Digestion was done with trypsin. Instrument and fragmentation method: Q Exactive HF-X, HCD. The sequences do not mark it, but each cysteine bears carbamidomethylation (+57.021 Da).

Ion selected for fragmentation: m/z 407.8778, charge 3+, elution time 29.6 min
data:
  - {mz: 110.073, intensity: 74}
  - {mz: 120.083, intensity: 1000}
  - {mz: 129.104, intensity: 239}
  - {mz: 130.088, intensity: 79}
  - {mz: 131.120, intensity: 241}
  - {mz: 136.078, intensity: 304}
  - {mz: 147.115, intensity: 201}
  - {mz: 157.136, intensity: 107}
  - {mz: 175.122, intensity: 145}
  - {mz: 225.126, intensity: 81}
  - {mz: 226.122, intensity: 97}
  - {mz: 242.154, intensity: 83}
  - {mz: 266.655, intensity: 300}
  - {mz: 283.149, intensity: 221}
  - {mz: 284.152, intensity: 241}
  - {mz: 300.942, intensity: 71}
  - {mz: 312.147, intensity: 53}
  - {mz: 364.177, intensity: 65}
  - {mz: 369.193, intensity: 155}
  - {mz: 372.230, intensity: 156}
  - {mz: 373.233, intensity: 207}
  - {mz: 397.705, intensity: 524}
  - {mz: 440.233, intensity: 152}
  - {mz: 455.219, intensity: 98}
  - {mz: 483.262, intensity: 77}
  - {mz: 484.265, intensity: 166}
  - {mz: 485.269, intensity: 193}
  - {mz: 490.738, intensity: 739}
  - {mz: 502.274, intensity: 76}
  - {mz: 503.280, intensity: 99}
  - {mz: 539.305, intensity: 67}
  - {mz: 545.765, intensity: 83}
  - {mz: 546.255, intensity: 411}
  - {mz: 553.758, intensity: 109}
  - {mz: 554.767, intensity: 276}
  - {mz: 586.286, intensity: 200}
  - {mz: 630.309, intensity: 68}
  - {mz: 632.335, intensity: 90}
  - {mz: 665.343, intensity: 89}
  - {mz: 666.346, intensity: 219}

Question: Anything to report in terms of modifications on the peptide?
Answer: Modifications to report: none.

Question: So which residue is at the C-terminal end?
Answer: Arginine, R.

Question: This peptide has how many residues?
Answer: 10 residues.

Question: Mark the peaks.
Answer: y1 +R 175.122; y4++ +NSR 266.655; y6++ +FD 397.705; y7++ +D 455.219; y8++ +A 490.738; y9++ +Q 554.767; b2 +LQ 242.154; y5-NH3 630.309; y9-H2O++ 545.765; y9-NH3++ 546.255; b2-NH3 225.126; imm. F 120.083

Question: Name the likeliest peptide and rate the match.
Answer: LQADFDNSRR (99%)

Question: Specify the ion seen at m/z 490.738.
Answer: Peak at m/z 490.738, assigned y8++: the last 8 residues (ADFDNSRR), charge 2+.

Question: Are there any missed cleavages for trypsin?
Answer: 1, on the C-terminal side of R9.

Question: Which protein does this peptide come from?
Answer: Protein GrpE (grpE, A0A1D2LDY7, Brochothrix thermosphacta), residues 61 to 70.